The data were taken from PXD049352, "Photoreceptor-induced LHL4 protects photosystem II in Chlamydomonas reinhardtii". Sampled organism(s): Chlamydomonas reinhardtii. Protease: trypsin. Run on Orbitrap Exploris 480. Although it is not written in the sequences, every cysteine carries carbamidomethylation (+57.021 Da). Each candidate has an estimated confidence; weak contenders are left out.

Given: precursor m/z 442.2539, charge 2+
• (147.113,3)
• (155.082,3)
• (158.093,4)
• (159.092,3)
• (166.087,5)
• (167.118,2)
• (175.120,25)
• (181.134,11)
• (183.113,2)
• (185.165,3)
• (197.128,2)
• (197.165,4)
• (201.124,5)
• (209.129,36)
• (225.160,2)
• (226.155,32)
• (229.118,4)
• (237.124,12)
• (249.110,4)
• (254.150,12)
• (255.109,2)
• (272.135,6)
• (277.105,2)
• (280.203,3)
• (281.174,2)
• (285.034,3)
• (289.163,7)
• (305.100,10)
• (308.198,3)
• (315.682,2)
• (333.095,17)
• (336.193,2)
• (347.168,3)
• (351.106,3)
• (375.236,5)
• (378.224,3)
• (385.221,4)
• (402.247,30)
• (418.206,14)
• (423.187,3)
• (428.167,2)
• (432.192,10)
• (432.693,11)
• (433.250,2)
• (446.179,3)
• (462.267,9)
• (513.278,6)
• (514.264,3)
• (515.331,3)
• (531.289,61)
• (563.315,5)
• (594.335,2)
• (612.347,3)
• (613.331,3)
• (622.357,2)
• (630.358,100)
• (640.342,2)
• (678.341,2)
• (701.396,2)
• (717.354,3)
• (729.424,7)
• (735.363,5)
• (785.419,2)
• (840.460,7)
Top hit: [Delta:H(2)C(2)]-QVVELNR
Conf.: 90%
PTMs: an acetaldehyde adduct on the N-terminus
Monoisotopic mass: 882.4923 Da
Precursor error: +1.1 ppm
Explained intensity: 61%
Bonds covered: 6 of 6
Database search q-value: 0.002
Explained peaks:
* 630.358 = y5
* 531.289 = y4
* 226.155 = a2
* 402.247 = y3
* 175.120 = y1
* 237.124 = b2-NH3
* 254.150 = b2
* 729.424 = y6
* 289.163 = y2
* 513.278 = y4-H2O
* 272.135 = y2-NH3
* 201.124 = int VE-CO
* 158.093 = y1-NH3
* 229.118 = int VE
* 385.221 = y3-NH3
* 613.331 = y5-NH3
* 155.082 = b1
* 514.264 = y4-NH3
* 612.347 = y5-H2O
* 336.193 = b3-NH3
* 433.250 = precursor-H2O 2+
* 315.682 = y5 2+